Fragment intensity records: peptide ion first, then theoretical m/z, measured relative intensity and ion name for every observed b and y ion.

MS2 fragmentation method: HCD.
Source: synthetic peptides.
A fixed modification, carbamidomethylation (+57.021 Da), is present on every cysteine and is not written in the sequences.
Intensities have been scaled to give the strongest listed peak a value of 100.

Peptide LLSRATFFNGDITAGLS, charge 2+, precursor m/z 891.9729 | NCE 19
219.13	28	y2
276.16	8	y3
347.19	14	y4
448.24	22	y5
611.81	14	b11²⁺
642.39	9	b6
668.36	13	b12²⁺
676.35	15	y7
718.88	25	b13²⁺
733.37	10	y8
754.40	16	b14²⁺
782.91	100	b15²⁺
789.46	11	b7
839.45	38	b16²⁺
847.42	14	y9
936.53	17	b8
994.48	7	y10
1050.57	8	b9
1222.62	15	b11
1335.71	57	b12
1436.75	16	b13
1507.79	8	b14

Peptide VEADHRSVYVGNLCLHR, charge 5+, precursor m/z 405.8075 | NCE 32
156.59	6	y2²⁺
175.12	80	y1
213.13	6	y3²⁺
229.12	34	b2
293.15	10	y4²⁺
312.18	52	y2
349.69	20	y5²⁺
354.67	19	b6²⁺
398.19	62	b7²⁺
406.71	19	y6²⁺
425.26	89	y3
435.22	36	y7²⁺
447.73	55	b8²⁺
484.76	9	y8²⁺
529.26	34	b9²⁺
585.29	100	y4
607.30	5	b11²⁺
664.32	11	b12²⁺
698.38	34	y5
795.37	14	b7
812.42	5	y6
869.44	14	y7
894.44	16	b8

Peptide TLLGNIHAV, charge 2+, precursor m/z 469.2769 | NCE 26
118.09	1	y1
189.12	1	y2
215.14	68	b2
277.16	1	y5²⁺
326.18	19	y3
328.22	5	b3
362.21	11	y7²⁺
375.22	1	b7²⁺
385.24	1	b4
410.74	1	b8²⁺
418.75	3	y8²⁺
439.27	3	y4
499.29	1	b5
553.31	5	y5
610.33	48	y6
612.37	1	b6
723.41	100	y7
749.43	1	b7
836.50	2	y8

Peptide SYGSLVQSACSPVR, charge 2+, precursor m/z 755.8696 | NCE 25
175.12	5	y1
251.10	12	b2
274.19	1	y2
308.12	9	b3
371.24	12	y3
395.16	12	b4
452.72	3	y8²⁺
458.27	15	y4
502.25	3	y9²⁺
508.24	17	b5
558.80	2	y10²⁺
602.31	2	y11²⁺
607.31	16	b6
618.30	20	y5
630.82	10	y12²⁺
689.34	23	y6
712.35	3	y13²⁺
735.37	7	b7
776.37	61	y7
822.40	3	b8
893.44	2	b9
904.43	100	y8
1003.50	58	y9
1053.47	2	b10
1116.58	14	y10
1140.50	2	b11
1203.61	4	y11
1260.64	14	y12
1336.62	1	b13

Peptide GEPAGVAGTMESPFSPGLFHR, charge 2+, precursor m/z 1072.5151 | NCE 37
175.12	41	y1
187.07	7	b2
284.12	7	b3
312.18	9	y2
412.18	18	b5
459.25	23	y3
511.25	11	b6
726.40	72	y6
813.44	22	y7
960.51	11	y8
1057.56	100	y9
1144.59	83	y10
1273.63	42	y11
1404.67	48	y12
1505.72	19	y13
1562.74	54	y14
1633.78	51	y15

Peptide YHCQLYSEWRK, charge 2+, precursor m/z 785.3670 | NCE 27
301.13	100	b2
303.21	4	y2
461.16	26	b3
489.29	20	y3
589.22	12	b4
618.34	6	y4
635.31	18	y9²⁺
702.30	19	b5
703.84	62	y10²⁺
705.37	19	y5
712.31	14	b10²⁺
865.37	12	b6
868.43	32	y6
952.40	2	b7
981.52	19	y7
1081.44	7	b8
1109.57	26	y8
1267.52	2	b9
1269.60	98	y9

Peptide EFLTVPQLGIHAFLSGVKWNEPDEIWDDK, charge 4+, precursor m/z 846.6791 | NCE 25
147.11	2	y1
262.14	6	y2
277.12	20	b2
377.17	2	y3
390.20	4	b3
491.25	3	b4
509.23	1	y8²⁺
563.25	4	y4
590.32	2	b5
676.33	1	y5
723.81	1	y11²⁺
762.70	1	y19³⁺
787.86	2	y12²⁺
805.37	2	y6
815.43	1	b7
819.40	3	y21³⁺
857.10	2	y22³⁺
865.90	1	y14²⁺
899.78	1	y23³⁺
903.46	1	b24³⁺
909.42	2	y15²⁺
932.13	100	y24³⁺
965.16	10	y25³⁺
998.84	4	y26³⁺
1017.45	7	y8
1036.53	5	y27³⁺
1039.50	2	y17²⁺
1075.02	2	y18²⁺
1085.56	1	y28³⁺
1143.54	5	y19²⁺
1146.49	2	y9
1228.60	5	y21²⁺
1260.54	3	y10
1285.14	4	y22²⁺
1349.17	1	y23²⁺
1397.70	4	y24²⁺
1446.62	3	y11
1574.71	1	y12

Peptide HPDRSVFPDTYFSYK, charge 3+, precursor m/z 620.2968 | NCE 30
147.11	16	y1
235.12	6	b2
253.63	1	b4²⁺
297.14	3	b5²⁺
310.18	12	y2
346.68	7	b6²⁺
397.21	11	y3
420.21	16	b7²⁺
468.74	2	b8²⁺
510.74	10	y8²⁺
526.25	9	b9²⁺
544.28	7	y4
576.78	9	b10²⁺
584.27	2	y9²⁺
658.31	12	b11²⁺
692.35	6	b6
707.34	5	y5
731.84	7	b12²⁺
755.37	6	y12²⁺
775.36	10	b13²⁺
808.39	10	y6
812.89	4	y13²⁺
839.42	12	b7
856.89	2	b14²⁺
861.41	100	y14²⁺
923.41	6	y7
1020.47	17	y8
1051.50	1	b9
1152.54	2	b10
1167.54	2	y9
1315.61	2	b11